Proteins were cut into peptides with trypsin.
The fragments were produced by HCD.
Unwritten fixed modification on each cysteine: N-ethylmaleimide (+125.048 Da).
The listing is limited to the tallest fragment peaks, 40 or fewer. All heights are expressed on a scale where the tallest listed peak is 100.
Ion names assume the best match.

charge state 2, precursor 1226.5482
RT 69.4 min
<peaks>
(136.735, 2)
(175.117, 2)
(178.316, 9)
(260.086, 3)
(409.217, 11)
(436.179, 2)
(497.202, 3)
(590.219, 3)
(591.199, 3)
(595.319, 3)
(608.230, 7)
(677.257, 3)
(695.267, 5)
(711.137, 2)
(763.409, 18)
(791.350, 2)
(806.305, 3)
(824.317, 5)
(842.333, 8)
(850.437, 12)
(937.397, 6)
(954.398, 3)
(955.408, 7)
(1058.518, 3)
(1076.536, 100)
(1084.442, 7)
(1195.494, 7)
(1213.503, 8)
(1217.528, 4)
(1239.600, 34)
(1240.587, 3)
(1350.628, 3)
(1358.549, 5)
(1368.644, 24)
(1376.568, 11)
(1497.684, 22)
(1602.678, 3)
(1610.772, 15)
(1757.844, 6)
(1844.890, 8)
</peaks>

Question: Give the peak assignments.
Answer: y1 at 175.117; b3 at 260.086; y3 at 409.217; int YGQS at 436.179; b6-H2O at 590.219; b6-NH3 at 591.199; y5 at 595.319; b6 at 608.230; b7-H2O at 677.257; b7 at 695.267; y7 at 763.409; b8-H2O at 824.317; b8 at 842.333; y8 at 850.437; b9-H2O at 937.397; b9 at 955.408; y10-H2O at 1058.518; y10 at 1076.536; b10 at 1084.442; b11-H2O at 1195.494; b11 at 1213.503; precursor-H2O^2 at 1217.528; y11 at 1239.600; y12-H2O at 1350.628; b12-H2O at 1358.549; y12 at 1368.644; b12 at 1376.568; y13 at 1497.684; b14 at 1602.678; y14 at 1610.772; y15 at 1757.844; y16 at 1844.890

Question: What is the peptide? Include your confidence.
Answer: SGDYGQSFLEEYPESPASVAYR (confident)

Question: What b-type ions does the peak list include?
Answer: b3, b6, b7, b8, b9, b10, b11, b12 and b14.

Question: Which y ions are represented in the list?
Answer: y1, y3, y5, y7, y8, y10, y11, y12, y13, y14, y15 and y16.